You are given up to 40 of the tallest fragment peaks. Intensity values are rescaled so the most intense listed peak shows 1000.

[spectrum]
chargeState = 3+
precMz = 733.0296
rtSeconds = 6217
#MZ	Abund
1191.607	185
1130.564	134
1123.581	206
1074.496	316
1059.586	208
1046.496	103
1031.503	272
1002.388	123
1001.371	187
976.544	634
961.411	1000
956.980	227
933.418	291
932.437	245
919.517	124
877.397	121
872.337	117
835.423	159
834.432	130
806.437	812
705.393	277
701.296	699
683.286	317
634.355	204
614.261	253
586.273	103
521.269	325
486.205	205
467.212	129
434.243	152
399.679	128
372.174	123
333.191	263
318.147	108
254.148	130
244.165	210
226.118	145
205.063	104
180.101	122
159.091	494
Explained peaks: 159.091 (imm. W), 205.063 (M(+15.99)G internal), 318.147 (LM(+15.99)G internal), 333.191 (y2), 399.679 (b8²⁺), 434.243 (y3), 486.205 (b4), 521.269 (y4), 586.273 (a6), 614.261 (b6), 634.355 (y5), 683.286 (b7-H2O), 701.296 (b7), 705.393 (y6), 806.437 (y7), 919.517 (y8), 933.418 (a9), 961.411 (b9), 976.544 (y9), 1046.496 (a10), 1059.586 (y10-CH4SO), 1074.496 (b10), 1123.581 (y10)
ID: NAYHGASPYLM(+15.99)GLTALSTWK (prob. 0.99)
PTMs: oxidation on M11
Formula: C100H149N25O29S
Calculated monoisotopic mass: 2196.0674 Da
Error: -0.2 ppm
Intensity explained: 73%
Precursor neutral mass: 2196.067 Da

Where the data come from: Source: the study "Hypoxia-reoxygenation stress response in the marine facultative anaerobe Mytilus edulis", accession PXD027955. Origin (species): Mytilus edulis. Experimental condition: material: digestive gland mitochondria; extract: phosphoprotein enrichment; treatment: hypoxia-reoxygenation (10 min anoxia, 15 min reoxygenation). Peptides were produced with trypsin as the protease. Mass spectrometer: Q Exactive.